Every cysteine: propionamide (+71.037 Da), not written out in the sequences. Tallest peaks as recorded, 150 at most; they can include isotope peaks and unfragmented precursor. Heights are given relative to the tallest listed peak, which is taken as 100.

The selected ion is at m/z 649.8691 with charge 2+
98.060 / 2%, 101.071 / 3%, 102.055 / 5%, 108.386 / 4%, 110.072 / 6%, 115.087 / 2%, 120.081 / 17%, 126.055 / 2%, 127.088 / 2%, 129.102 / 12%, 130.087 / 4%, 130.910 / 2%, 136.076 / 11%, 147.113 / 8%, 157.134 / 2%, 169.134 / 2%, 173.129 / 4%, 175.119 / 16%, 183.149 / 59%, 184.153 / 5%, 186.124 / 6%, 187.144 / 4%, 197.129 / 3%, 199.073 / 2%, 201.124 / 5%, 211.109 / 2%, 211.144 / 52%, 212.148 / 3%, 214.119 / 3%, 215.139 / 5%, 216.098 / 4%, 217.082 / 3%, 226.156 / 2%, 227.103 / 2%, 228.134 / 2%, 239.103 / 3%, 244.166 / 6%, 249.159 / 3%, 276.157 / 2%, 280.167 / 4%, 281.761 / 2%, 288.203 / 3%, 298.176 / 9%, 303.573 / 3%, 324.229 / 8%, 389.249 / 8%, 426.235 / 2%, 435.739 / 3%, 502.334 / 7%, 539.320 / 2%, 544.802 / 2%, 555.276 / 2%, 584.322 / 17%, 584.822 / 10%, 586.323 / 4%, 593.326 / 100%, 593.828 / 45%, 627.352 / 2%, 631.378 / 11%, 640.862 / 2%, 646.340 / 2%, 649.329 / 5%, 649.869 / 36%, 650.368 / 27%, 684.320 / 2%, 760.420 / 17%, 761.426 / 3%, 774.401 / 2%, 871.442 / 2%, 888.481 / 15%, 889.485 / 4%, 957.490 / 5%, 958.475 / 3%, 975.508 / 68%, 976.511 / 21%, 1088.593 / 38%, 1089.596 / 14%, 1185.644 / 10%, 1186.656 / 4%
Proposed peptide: IPLSQEEITLR (confidence 0.99)
Mods: none
Calculated monoisotopic mass: 1297.7242 Da
Precursor mass error: -0.4 ppm
Backbone bonds with an ion: 10 of 10
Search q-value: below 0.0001
Protein: Methylcrotonoyl-CoA carboxylase subunit alpha, mitochondrial (MCCC1, E1BGC1)
Ions assigned:
| m/z | ion |
|---|---|
| 101.071 | imm. Q |
| 102.055 | imm. E |
| 173.129 | internal LS-28 |
| 175.119 | y1 |
| 183.149 | a2 |
| 184.153 | a2+i |
| 187.144 | internal IT-28 |
| 197.129 | internal IT-18 |
| 201.124 | internal LS |
| 211.144 | b2 |
| 212.148 | b2+i |
| 215.139 | internal IT |
| 216.098 | internal SQ |
| 280.167 | internal PLS-18 |
| 288.203 | y2 |
| 298.176 | internal PLS |
| 324.229 | b3 |
| 389.249 | y3 |
| 426.235 | internal PLSQ |
| 435.739 | y7-18^2 |
| 502.334 | y4 |
| 539.320 | b5 |
| 544.802 | y9^2 |
| 555.276 | internal PLSQE |
| 584.322 | y10-18^2 |
| 584.822 | y10-18^2+i |
| 593.326 | y10^2 |
| 593.828 | y10^2+i |
| 631.378 | y5 |
| 640.862 | precursor-18^2 |
| 649.869 | precursor^2 |
| 650.368 | precursor^2+i |
| 684.320 | internal PLSQEE |
| 760.420 | y6 |
| 761.426 | y6+i |
| 888.481 | y7 |
| 889.485 | y7+i |
| 957.490 | y8-18 |
| 958.475 | y8-17 |
| 975.508 | y8 |
| 976.511 | y8+i |
| 1088.593 | y9 |
| 1089.596 | y9+i |
| 1185.644 | y10 |
| 1186.656 | y10+i |

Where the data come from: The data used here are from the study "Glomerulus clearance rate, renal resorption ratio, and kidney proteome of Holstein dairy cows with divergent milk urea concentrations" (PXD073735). The specimen is from Bos taurus. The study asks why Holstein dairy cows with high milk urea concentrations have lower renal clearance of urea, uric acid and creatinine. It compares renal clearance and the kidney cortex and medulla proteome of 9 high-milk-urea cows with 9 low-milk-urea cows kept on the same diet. The sample: strain: German Holstein; material: kidney cortex and medulla; medium: total mixed ration, 15% crude protein. Digestion was done with trypsin. The experiment used Q Exactive HF as its mass spectrometer.